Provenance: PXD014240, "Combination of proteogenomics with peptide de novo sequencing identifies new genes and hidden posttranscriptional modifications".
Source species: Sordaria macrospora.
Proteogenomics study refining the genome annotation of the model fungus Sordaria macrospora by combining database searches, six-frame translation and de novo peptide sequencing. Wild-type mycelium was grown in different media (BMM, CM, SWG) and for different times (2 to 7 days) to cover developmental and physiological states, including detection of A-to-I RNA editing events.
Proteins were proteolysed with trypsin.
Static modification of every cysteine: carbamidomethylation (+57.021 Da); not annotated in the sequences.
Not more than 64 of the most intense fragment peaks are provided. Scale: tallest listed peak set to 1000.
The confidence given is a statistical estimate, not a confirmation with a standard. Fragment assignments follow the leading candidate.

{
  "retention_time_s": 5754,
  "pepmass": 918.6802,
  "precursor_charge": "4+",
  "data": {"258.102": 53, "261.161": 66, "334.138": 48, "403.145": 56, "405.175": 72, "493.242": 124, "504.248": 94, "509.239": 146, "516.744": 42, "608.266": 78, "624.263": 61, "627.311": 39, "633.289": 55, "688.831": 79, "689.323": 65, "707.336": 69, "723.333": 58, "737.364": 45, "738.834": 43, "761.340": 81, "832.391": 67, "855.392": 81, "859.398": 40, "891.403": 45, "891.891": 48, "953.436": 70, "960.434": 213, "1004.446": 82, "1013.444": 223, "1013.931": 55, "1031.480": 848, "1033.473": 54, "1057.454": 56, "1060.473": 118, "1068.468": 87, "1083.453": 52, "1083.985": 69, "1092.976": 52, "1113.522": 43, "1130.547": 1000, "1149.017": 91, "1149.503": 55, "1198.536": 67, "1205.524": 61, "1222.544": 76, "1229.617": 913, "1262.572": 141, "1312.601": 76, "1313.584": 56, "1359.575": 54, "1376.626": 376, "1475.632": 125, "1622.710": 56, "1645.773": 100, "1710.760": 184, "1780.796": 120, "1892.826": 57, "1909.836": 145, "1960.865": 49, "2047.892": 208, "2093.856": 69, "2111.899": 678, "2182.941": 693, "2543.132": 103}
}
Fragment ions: y5 = 493.242, y6 = 608.266, y7 = 707.336, y9 = 953.436, y10 = 1068.468, y11 = 1205.524, y12 = 1262.572, y14 = 1475.632, y15 = 1622.710, y16²⁺ = 855.392, y17 = 1780.796, y18 = 1909.836, y20 = 2111.899, y21 = 2182.941, y32³⁺ = 1113.522, b3 = 334.138, b4 = 405.175, b5 = 504.248, b6 = 633.289, b7 = 761.340, b8 = 832.391, b9 = 960.434, b10 = 1031.480, b11 = 1130.547, b12 = 1229.617, y7-H2O = 689.323, y13-NH3 = 1359.575, y18-NH3 = 1892.826, y19-CH4SO = 1960.865, y20-CH4SO = 2047.892, y20-H2O = 2093.856, y21-NH3²⁺ = 1083.453, y25-NH3²⁺ = 1312.601, internal FL = 261.161, internal ASDE = 403.145
Proposed peptide: FGEAVEQAQAVVFLASDEASFVNGHDM[Oxidation]VVDGGMTK (60%); else FGEAVEQAQAVVFLASDEASFVNGHDMVVDGGM[Oxidation]TK (35%)
Localization is not certain.
From protein: Uncharacterized protein (SMACR_05988, A0A8S8ZXA1)
Precursor neutral mass: 3670.692 Da